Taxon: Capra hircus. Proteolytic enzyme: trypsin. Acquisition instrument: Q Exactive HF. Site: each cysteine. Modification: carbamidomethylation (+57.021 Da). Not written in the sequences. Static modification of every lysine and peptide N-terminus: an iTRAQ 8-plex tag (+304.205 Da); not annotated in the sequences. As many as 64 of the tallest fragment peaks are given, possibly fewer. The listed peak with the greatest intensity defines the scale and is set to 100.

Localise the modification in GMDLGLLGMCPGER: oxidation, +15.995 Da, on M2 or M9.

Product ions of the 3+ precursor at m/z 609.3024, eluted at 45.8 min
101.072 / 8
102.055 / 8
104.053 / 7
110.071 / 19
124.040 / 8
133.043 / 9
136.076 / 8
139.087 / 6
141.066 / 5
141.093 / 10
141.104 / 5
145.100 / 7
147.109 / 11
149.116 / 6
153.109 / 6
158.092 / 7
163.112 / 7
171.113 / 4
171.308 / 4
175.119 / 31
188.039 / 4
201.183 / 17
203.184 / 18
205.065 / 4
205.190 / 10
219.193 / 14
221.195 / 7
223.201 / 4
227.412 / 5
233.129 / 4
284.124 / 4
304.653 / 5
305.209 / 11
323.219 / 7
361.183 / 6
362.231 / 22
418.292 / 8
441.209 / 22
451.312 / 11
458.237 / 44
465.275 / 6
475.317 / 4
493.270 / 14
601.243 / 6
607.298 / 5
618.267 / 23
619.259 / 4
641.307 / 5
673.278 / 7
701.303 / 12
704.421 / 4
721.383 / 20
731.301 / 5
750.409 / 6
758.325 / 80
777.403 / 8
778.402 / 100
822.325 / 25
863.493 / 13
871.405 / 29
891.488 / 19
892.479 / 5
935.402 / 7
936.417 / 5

Ion(s) b(4) at 721.383, b(5) at 778.402 and y(7) at 822.325: match for M9, no match for M2. The site is M9, that is, GMDLGLLGM(+15.99)CPGER.

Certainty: 99%
Fragment ions: 102.06: E immonium | 104.05: M immonium | 133.04: C(cam) immonium | 158.09: y(1)-17 | 171.11: int(LG) | 175.12: y(1) | 205.07: int(GM(+15.99)) | 284.12: int(PGE) | 305.21: intact tag | 361.18: y(3) | 362.23: b(1) | 441.21: y(4)-17 | 458.24: y(4) | 465.28: a(2) | 493.27: b(2) | 601.24: y(5)-17 | 618.27: y(5) | 701.30: y(6)-64 | 721.38: b(4) | 750.41: a(5) | 758.33: y(7)-64 | 778.40: b(5) | 822.33: y(7) | 863.49: a(6) | 871.41: y(8)-64 | 891.49: b(6) | 935.40: y(8)